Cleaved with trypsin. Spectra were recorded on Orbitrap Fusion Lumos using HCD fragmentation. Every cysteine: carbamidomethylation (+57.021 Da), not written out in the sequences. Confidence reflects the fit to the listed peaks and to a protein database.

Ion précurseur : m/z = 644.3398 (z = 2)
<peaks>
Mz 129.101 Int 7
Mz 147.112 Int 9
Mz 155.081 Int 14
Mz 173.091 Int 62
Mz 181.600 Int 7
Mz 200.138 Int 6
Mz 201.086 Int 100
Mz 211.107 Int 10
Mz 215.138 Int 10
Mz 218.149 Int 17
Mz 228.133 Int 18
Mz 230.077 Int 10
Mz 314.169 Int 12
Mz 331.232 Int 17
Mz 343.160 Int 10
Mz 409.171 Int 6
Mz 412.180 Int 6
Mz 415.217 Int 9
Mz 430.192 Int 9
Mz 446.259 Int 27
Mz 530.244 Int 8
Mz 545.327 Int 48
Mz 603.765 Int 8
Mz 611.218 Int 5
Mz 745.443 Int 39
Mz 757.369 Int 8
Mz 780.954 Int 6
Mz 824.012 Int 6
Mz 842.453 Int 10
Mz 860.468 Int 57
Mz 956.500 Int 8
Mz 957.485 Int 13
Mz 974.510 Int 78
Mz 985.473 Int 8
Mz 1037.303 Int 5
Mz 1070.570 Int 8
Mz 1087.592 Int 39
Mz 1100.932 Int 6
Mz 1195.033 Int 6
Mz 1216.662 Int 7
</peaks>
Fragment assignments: y1 (147.11); y2 (218.15); y3 (331.23); y4 (446.26); y5 (545.33); y7 (745.44); y8 (860.47); y9 (974.51); y10 (1087.59); b2 (201.09); b3 (314.17); y1-H2O (129.10); y2-H2O (200.14); y8-H2O (842.45); y9-H2O (956.50); y9-NH3 (957.49); y10-NH3 (1070.57); a2 (173.09); int. LN (228.13); int. ND (230.08); int. LND (343.16); int. DTVV (415.22); int. NDTV (430.19)
Best candidate: AELNDTVVDIAK - very strong
PTMs: none
Calculated mass: 1286.6718 Da
Cleavages seen: 9 of 11
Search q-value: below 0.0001
Order not shown by the fragments: A1-E2, T6-V7